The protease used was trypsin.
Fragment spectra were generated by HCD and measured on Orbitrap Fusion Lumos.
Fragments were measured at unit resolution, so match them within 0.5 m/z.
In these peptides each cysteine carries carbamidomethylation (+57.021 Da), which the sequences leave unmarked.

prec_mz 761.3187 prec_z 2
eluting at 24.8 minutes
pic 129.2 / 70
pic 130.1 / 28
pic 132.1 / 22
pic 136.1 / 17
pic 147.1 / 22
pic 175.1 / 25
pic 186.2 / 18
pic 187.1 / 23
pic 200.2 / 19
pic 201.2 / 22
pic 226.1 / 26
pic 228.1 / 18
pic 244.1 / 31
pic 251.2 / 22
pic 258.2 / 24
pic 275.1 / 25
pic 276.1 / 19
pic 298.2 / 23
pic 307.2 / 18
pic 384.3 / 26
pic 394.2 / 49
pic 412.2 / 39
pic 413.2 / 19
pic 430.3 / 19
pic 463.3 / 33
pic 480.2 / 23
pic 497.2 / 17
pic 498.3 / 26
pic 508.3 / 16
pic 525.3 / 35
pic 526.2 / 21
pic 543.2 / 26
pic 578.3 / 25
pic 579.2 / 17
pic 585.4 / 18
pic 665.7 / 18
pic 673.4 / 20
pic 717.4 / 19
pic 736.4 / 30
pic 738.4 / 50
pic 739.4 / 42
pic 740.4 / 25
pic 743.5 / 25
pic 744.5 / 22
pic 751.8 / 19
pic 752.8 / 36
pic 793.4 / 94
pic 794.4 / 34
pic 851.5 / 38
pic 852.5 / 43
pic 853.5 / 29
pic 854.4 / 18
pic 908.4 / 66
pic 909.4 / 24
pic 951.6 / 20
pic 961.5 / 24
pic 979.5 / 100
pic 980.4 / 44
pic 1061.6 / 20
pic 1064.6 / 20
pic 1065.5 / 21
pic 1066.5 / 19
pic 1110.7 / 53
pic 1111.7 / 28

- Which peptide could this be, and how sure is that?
  EGENIADGPNMSCK 0.99

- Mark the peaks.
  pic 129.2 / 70 [y1-H2O]
pic 130.1 / 28 [unassigned]
pic 132.1 / 22 [unassigned]
pic 136.1 / 17 [unassigned]
pic 147.1 / 22 [y1]
pic 175.1 / 25 [unassigned]
pic 186.2 / 18 [unassigned]
pic 187.1 / 23 [b2]
pic 200.2 / 19 [unassigned]
pic 201.2 / 22 [unassigned]
pic 226.1 / 26 [unassigned]
pic 228.1 / 18 [unassigned]
pic 244.1 / 31 [unassigned]
pic 251.2 / 22 [unassigned]
pic 258.2 / 24 [unassigned]
pic 275.1 / 25 [unassigned]
pic 276.1 / 19 [unassigned]
pic 298.2 / 23 [b3-H2O]
pic 307.2 / 18 [y2]
pic 384.3 / 26 [unassigned]
pic 394.2 / 49 [y3]
pic 412.2 / 39 [b4-H2O]
pic 413.2 / 19 [unassigned]
pic 430.3 / 19 [b4]
pic 463.3 / 33 [unassigned]
pic 480.2 / 23 [unassigned]
pic 497.2 / 17 [unassigned]
pic 498.3 / 26 [unassigned]
pic 508.3 / 16 [y4-NH3]
pic 525.3 / 35 [y4]
pic 526.2 / 21 [unassigned]
pic 543.2 / 26 [b5]
pic 578.3 / 25 [unassigned]
pic 579.2 / 17 [unassigned]
pic 585.4 / 18 [unassigned]
pic 665.7 / 18 [unassigned]
pic 673.4 / 20 [unassigned]
pic 717.4 / 19 [unassigned]
pic 736.4 / 30 [y6]
pic 738.4 / 50 [unassigned]
pic 739.4 / 42 [unassigned]
pic 740.4 / 25 [unassigned]
pic 743.5 / 25 [unassigned]
pic 744.5 / 22 [unassigned]
pic 751.8 / 19 [unassigned]
pic 752.8 / 36 [parent-H2O(2+)]
pic 793.4 / 94 [y7]
pic 794.4 / 34 [y7+i]
pic 851.5 / 38 [unassigned]
pic 852.5 / 43 [unassigned]
pic 853.5 / 29 [unassigned]
pic 854.4 / 18 [unassigned]
pic 908.4 / 66 [y8]
pic 909.4 / 24 [y8+i]
pic 951.6 / 20 [unassigned]
pic 961.5 / 24 [y9-H2O]
pic 979.5 / 100 [y9]
pic 980.4 / 44 [y9+i]
pic 1061.6 / 20 [unassigned]
pic 1064.6 / 20 [unassigned]
pic 1065.5 / 21 [unassigned]
pic 1066.5 / 19 [unassigned]
pic 1110.7 / 53 [unassigned]
pic 1111.7 / 28 [unassigned]

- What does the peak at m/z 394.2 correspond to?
  m/z 394.2 corresponds to y3, i.e. the last 3 residues (SCK), charge 1+.

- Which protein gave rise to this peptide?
  SCP domain-containing protein (A0A913Z044), residues 74 to 87.

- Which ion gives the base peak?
  Peak m/z 979.5 -> y9: the last 9 residues (ADGPNMSCK), charge 1+.

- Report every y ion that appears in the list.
  y1, y2, y3, y4, y6, y7, y8 and y9.